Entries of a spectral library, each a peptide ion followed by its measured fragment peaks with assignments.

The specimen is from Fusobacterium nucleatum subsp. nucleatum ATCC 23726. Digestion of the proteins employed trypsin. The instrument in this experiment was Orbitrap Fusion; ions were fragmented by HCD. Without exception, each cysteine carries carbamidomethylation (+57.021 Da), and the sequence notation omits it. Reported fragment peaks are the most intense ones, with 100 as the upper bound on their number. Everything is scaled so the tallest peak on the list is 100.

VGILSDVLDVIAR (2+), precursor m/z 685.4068
120.081[1] / 122.291[1] / 129.103[2] [a2] / 143.118[7] [internal GI-28] / 157.098[9] [b2] / 158.093[2] [y1-17]
171.113[6] [internal GI] / 173.129[3] [internal LS-28] / 175.119[19] [y1] / 183.113[1] [internal LS-18] / 185.129[1] [internal IA] / 185.165[3] [internal VL-28]
187.108[4] [internal DV-28] / 199.108[1] / 199.181[8] [internal IL-28] / 201.124[5] [internal LS] / 203.067[1] [internal SD] / 213.160[3] [internal VL]
215.103[4] [internal DV] / 225.160[13] / 227.176[4] [internal IL] / 229.119[1] [internal LD] / 229.130[5] [y2-17] / 239.176[2]
242.187[2] [a3] / 244.130[3] / 246.157[8] [y2] / 270.182[37] [b3] / 284.198[6] [internal GIL] / 294.182[2]
298.141[4] [internal LSD-18] / 302.136[7] [internal SDV] / 312.193[2] / 316.151[7] [internal LSD] / 324.229[1] / 328.188[9] [internal DVL]
329.219[2] / 338.245[2] / 339.204[3] / 341.147[1] / 342.215[4] [y3-17] / 353.219[2]
355.271[6] [a4] / 357.214[3] / 359.241[8] [y3] / 371.230[1] [internal GILS] / 383.266[2] [b4] / 387.225[4]
397.210[2] / 399.225[1] [internal DVIA] / 399.261[1] / 415.220[5] [internal LSDV] / 427.256[2] [internal VLDV] / 429.236[1] [internal ILSD]
436.221[1] / 441.277[2] / 443.215[4] [internal DVLD] / 454.231[2] / 458.310[50] [y4] / 468.247[1]
472.242[2] / 483.283[1] / 512.237[3] / 516.231[1] / 528.304[1] / 530.247[7]
542.284[2] / 556.310[2] [y5-17] / 567.316[2] [b6-18] / 573.337[21] [y5] / 585.326[2] [b6] / 601.322[1]
611.305[1] / 625.321[1] / 629.316[5] / 643.332[2] / 742.401[2] / 785.490[43] [y7]
883.492[2] [y8-17] / 900.517[36] [y8] / 969.539[4] [y9-18] / 987.549[100] [y9] / 997.534[2] / 1082.622[4] [y10-18]
1100.632[49] [y10] / 1213.715[2] [y11] / 1270.738[6] [y12]
ID confidence: 99%

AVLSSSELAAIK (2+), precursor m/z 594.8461
120.081[8] / 129.102[36] [y1-18] / 130.086[11] [y1-17] / 136.076[7] / 140.071[4] / 143.118[100] [a2]
147.113[21] [y1] / 166.087[3] / 168.066[3] / 169.098[3] / 171.113[64] [b2] / 173.129[20]
183.113[4] / 185.129[4] / 185.165[5] / 186.124[40] / 197.165[5] / 201.124[15]
203.103[16] / 213.124[4] / 215.139[17] / 217.082[3] / 218.150[4] / 231.098[11]
235.108[4] / 237.124[5] / 239.176[5] / 241.155[3] / 243.135[35] / 256.166[5] [internal LAA]
260.198[16] [y2] / 267.117[4] / 270.146[4] / 270.182[5] / 277.119[9] / 281.198[30]
282.182[4] / 284.198[7] [b3] / 286.104[4] [internal SSE-18] / 297.156[9] / 299.208[23] / 304.115[4] [internal SSE]
305.183[5] / 315.167[4] / 330.167[6] [internal SEL] / 331.235[20] [y3] / 371.230[3] [b4] / 373.136[4]
385.209[4] [internal ELAA] / 391.147[4] [internal SSSE] / 399.225[4] / 400.228[6] / 401.204[4] [internal SELA] / 401.260[4]
402.272[19] [y4] / 409.216[4] / 410.241[3] / 411.244[4] / 428.251[12] / 429.255[16]
447.265[3] / 452.252[7] / 454.231[5] / 468.210[4] / 470.225[4] / 472.241[7]
476.237[3] / 486.221[7] / 486.267[5] / 488.237[6] / 504.231[6] / 515.356[14] [y5]
523.252[3] / 530.247[3] / 533.222[3] / 537.312[3] / 539.248[5] / 541.263[7]
557.258[10] / 559.274[8] / 575.268[10] / 610.285[6] / 618.311[3] / 622.358[5]
628.295[10] / 644.399[7] [y6] / 646.306[15] / 656.374[9] / 688.353[4] / 693.395[7]
731.431[14] [y7] / 741.380[4] / 741.463[3] / 759.390[8] / 818.464[32] [y8] / 856.461[3]
887.486[4] [y9-18] / 905.496[54] [y9] / 957.528[8] / 1018.580[27] [y10]
ID confidence: 99%

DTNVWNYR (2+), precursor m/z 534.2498
102.055[3] / 112.087[2] [R-17 immonium] / 120.081[13] / 126.055[4] / 129.066[3] / 129.102[19]
130.086[8] / 136.076[13] [Y immonium] / 141.102[2] / 143.118[5] / 144.066[22] / 147.113[12]
153.066[3] / 157.134[2] / 158.093[5] [y1-17] / 159.092[11] [W immonium] / 159.113[2] / 169.097[4]
171.077[5] / 171.113[2] / 173.129[3] / 173.448[2] / 173.457[3] / 175.119[30] [y1]
184.072[2] / 185.129[3] / 185.165[3] / 186.124[15] [internal NV-28] / 187.072[3] / 189.087[27] [a2]
191.118[5] / 197.129[2] / 198.088[3] [internal TN-18] / 199.072[24] [b2-18] / 199.181[19] / 201.124[2]
207.113[5] / 214.119[5] [internal NV] / 215.139[3] / 216.098[4] [internal TN] / 217.082[16] [b2] / 219.113[4]
219.150[4] / 226.083[5] / 226.119[2] / 227.176[4] / 228.135[3] / 230.078[2]
233.129[4] / 235.108[5] / 240.135[3] / 247.145[5] / 250.119[4] [internal NY-28] / 258.145[5]
260.197[4] / 261.157[4] / 269.089[3] / 271.177[6] / 276.156[3] / 278.114[3] [internal NY]
280.130[2] / 284.103[3] / 285.120[2] / 286.156[2] [internal VW] / 301.130[6] [internal WN] / 303.178[3]
313.115[16] [b3-18] / 321.156[11] [y2-17] / 331.125[13] [b3] / 338.183[12] [y2] / 400.199[2] [internal NVW] / 418.173[3]
418.245[2] / 430.195[3] [b4] / 431.720[4] / 435.200[9] [y3-17] / 452.226[29] [y3] / 512.264[2]
517.314[3] / 547.285[3] / 550.337[2] / 604.253[7] / 606.285[3] / 621.278[12] [y4-17]
622.750[3] / 638.306[100] [y4] / 660.369[4] / 677.792[2] / 686.798[2] / 687.300[3]
719.368[3] / 737.375[28] [y5] / 747.359[5] / 791.409[7] / 834.391[11] [y6-17] / 851.417[28] [y6]
904.493[5] / 963.434[5] / 1024.525[2] / 1033.536[3]
ID confidence: 99%

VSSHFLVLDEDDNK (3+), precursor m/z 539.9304
136.076[37] / 147.113[23] [y1] / 157.134[99] / 159.113[4] [a2] / 173.456[9] / 175.119[6]
181.061[4] / 181.097[5] / 183.113[5] / 183.150[6] / 185.129[23] / 185.165[15]
199.181[5] / 201.106[6] / 201.124[5] / 209.093[5] / 213.160[9] / 216.098[7]
217.082[11] / 225.098[5] / 226.083[4] / 226.119[10] / 228.135[6] / 229.101[18]
229.119[6] / 242.187[5] / 244.093[18] / 244.130[10] [y2-17] / 245.077[11] / 260.197[25]
261.124[5] / 261.157[32] [y2] / 276.110[5] / 285.135[8] / 294.120[6] [internal SSH-18] / 299.172[6]
312.131[14] [internal SSH] / 322.182[18] / 323.136[5] / 325.188[7] / 341.146[4] / 342.094[6] [internal DED-18]
342.185[20] / 359.158[5] [y3-17] / 360.104[6] [internal DED] / 371.717[4] / 372.167[8] [internal SHF] / 376.184[14] [y3]
383.204[9] [a4] / 391.238[9] / 392.165[7] / 394.213[9] / 407.157[14] / 411.200[13] [b4]
430.697[5] / 459.200[19] [internal SSHF] / 465.248[4] / 475.131[7] [internal DEDD] / 475.220[4] / 485.251[6] [internal SHFL]
487.186[5] / 488.291[100] / 491.211[17] [y4] / 504.211[5] / 530.273[13] [a5] / 533.792[9]
544.288[5] / 550.282[4] / 558.268[34] [b5] / 571.747[4] / 572.284[19] / 576.280[6]
577.282[8] / 602.242[7] [y5-18] / 620.253[18] [y5] / 633.347[5] / 643.358[15] [a6] / 651.355[34]
653.344[10] [b6-18] / 671.353[55] [b6] / 690.362[4] / 735.281[47] [y6] / 742.427[5] [a7] / 744.854[6]
746.356[6] / 762.388[6] / 770.421[19] [b7] / 780.398[12] / 786.416[11] / 787.419[26]
802.898[5] / 824.872[5] / 848.365[23] [y7] / 852.423[4] / 867.449[6] / 877.415[12]
894.441[43] / 906.412[4] / 947.432[4] [y8] / 1060.514[4] [y9]
ID confidence: 99%